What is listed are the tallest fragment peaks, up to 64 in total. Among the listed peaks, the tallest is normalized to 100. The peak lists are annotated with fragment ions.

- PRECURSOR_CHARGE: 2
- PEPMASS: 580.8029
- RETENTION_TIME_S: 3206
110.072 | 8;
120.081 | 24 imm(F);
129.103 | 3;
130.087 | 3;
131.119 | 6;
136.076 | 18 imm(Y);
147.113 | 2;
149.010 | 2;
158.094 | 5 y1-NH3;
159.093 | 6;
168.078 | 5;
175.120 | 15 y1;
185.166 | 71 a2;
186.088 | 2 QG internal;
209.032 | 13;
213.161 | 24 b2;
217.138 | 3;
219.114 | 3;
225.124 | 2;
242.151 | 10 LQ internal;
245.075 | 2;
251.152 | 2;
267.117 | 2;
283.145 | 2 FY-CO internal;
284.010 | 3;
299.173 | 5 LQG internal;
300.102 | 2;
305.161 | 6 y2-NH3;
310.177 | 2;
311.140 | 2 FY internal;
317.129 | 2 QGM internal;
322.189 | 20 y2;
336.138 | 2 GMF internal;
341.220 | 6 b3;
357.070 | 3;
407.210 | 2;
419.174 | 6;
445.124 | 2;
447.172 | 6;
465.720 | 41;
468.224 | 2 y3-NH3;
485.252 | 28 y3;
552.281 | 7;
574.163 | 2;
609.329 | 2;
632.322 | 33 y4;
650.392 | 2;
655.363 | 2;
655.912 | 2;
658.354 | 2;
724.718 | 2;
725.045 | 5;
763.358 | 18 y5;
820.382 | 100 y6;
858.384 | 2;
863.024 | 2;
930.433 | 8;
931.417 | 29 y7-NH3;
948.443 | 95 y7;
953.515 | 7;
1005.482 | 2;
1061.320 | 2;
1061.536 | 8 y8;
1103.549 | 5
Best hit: VLQGMFYFR
Confidence in the match: 0.99
Competing matches: n/a
PTMs: none
Precursor mass error: +5.5 ppm
Intensity explained: 74%
Bond coverage: 8 of 8
Precursor neutral mass: 1159.591 Da
Residues the ladder does not order: none

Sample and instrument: The sample was obtained from Homo sapiens. How were the ions fragmented? By HCD.